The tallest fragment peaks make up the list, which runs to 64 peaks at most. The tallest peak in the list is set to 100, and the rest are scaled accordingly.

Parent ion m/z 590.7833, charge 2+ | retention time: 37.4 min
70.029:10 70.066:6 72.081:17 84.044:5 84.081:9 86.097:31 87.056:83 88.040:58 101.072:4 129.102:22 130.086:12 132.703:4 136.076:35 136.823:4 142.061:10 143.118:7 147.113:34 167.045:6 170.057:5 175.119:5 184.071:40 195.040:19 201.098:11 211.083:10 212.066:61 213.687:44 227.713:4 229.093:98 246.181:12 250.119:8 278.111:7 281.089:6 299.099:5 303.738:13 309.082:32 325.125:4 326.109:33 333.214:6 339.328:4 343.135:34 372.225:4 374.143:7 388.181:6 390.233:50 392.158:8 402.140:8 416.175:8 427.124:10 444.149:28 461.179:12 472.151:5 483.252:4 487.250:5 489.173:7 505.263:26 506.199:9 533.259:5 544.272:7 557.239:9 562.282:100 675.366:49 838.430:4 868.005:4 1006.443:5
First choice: NNNYLGN(+0.98)GSVK
Conf.: almost certain
Mods: deamidation on N7; Mass error: +0.0 ppm; Share of listed intensity explained: 66%; Bonds covered: 9 of 10; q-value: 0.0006; Source protein: Gram-positive cocci surface proteins LPxTG domain-containing protein (R53137_KAKDMLNK_01483, A0ABM9N162); Species: Fructobacillus tropaeoli
Ions assigned:
mz,ion
72.081,immonium V
84.081,immonium K-NH3
86.097,immonium L/I
87.056,a1
129.102,y1-H2O
130.086,y1-NH3
136.076,immonium Y
147.113,y1
201.098,a2
211.083,b2-H2O
212.066,b2-NH3
229.093,b2
246.181,y2
250.119,NY-CO internal
278.111,NY internal
325.125,b3-H2O
326.109,b3-NH3
333.214,y3
343.135,b3
372.225,y4-H2O
390.233,y4
392.158,NNY internal
487.250,y5-H2O
489.173,b4-NH3
505.263,y5
506.199,b4
544.272,y6-H2O
562.282,y6
675.366,y7
838.430,y8

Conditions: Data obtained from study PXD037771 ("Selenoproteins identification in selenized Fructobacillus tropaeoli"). Sample species: Fructobacillus tropaeoli. Experimental condition: strain: CRL 2034; material: cell-free extract; medium: MRSf; time: 24 h growth; extract: size-exclusion chromatography selenium peak fraction, trypsin digest. The digestion used trypsin. MS instrument: Q Exactive HF | fragmentation: HCD.